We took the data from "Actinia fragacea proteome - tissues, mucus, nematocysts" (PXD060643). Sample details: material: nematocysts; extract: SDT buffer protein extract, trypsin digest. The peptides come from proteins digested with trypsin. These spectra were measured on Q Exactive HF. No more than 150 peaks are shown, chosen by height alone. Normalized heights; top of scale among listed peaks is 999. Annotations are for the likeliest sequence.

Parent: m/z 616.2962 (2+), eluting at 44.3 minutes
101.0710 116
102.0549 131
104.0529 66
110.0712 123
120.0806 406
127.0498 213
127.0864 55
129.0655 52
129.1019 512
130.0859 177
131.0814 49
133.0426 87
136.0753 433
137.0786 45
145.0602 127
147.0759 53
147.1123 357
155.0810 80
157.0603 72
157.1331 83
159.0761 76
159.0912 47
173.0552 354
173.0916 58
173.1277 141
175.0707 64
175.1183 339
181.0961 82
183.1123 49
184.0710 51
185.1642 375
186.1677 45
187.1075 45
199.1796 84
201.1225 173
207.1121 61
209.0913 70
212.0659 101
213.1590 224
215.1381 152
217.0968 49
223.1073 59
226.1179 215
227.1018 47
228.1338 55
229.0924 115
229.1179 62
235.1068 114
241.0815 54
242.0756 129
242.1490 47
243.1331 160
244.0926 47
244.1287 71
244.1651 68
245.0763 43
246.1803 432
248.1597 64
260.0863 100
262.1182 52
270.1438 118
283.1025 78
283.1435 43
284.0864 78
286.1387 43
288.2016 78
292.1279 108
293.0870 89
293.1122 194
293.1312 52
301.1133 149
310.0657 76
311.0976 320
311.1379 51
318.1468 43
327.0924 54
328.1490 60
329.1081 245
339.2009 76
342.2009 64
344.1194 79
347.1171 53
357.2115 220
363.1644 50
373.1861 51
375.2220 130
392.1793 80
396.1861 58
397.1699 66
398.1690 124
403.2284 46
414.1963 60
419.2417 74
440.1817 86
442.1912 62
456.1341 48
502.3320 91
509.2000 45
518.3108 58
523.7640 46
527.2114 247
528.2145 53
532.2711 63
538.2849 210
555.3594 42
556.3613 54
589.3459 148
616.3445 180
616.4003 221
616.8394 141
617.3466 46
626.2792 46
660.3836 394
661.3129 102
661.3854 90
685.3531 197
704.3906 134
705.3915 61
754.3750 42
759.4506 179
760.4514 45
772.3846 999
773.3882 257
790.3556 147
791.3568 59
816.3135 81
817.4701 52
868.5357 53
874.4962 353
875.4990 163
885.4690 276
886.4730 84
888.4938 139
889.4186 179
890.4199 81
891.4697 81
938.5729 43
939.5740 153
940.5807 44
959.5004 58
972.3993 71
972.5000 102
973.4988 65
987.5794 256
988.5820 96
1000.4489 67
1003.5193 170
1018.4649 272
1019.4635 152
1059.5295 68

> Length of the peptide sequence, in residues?
It contains 11 residues.

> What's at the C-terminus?
K = lysine.

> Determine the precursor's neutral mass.
Take the m/z, subtract 1.00728, multiply what remains by 2, and you get 1230.578 Da.

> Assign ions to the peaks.
102.0549 imm. E
120.0806 imm. F
129.1019 y1-H2O
130.0859 y1-NH3
136.0753 imm. Y
137.0786 imm. Y isotope
145.0602 a2
147.1123 y1
173.0552 b2
242.0756 b3-H2O
246.1803 y2
260.0863 b3
329.1081 b4-H2O
347.1171 b4
357.2115 y3-H2O
375.2220 y3
392.1793 YEV internal
398.1690 SFY internal
440.1817 FYE internal
442.1912 b5-H2O
527.2114 SFYE internal
528.2145 SFYE internal isotope
538.2849 y4
685.3531 y5
754.3750 y6-H2O
772.3846 y6
773.3882 y6 isotope
885.4690 y7
886.4730 y7 isotope
972.5000 y8
973.4988 y8 isotope
1059.5295 y9

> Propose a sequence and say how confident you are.
1. GDSSISFYEVK [0.99]